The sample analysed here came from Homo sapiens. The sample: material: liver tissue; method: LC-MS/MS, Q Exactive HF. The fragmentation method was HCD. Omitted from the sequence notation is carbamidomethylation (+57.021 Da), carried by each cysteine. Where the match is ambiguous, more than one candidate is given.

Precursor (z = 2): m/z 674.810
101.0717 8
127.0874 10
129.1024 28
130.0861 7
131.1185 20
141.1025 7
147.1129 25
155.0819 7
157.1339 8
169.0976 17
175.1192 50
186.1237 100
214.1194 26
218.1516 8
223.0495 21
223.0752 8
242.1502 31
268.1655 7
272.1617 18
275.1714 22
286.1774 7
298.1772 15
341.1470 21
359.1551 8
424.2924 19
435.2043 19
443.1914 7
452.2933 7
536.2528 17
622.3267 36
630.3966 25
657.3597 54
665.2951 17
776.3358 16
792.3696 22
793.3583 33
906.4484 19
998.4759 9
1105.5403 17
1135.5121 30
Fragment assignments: 101.0717 imm Q; 129.1024 y1-H2O; 130.0861 y1-NH3; 147.1129 y1; 186.1237 a2; 214.1194 b2; 242.1502 int IQ; 275.1714 y2; 341.1470 int QET-H2O; 359.1551 int QET; 435.2043 y3; 443.1914 b4; 536.2528 y4; 665.2951 y5; 776.3358 y6-NH3; 793.3583 y6; 906.4484 y7; 1135.5121 y9
Proposed peptide: NVNDIQETCQK
Confidence: confident
Modifications: only the fixed ones
Formula: C53H89N17O22S
Monoisotopic mass: 1347.6089 Da
Backbone bonds with an ion: 8 of 10
Taxon: Homo sapiens
Precursor neutral mass: 1347.605 Da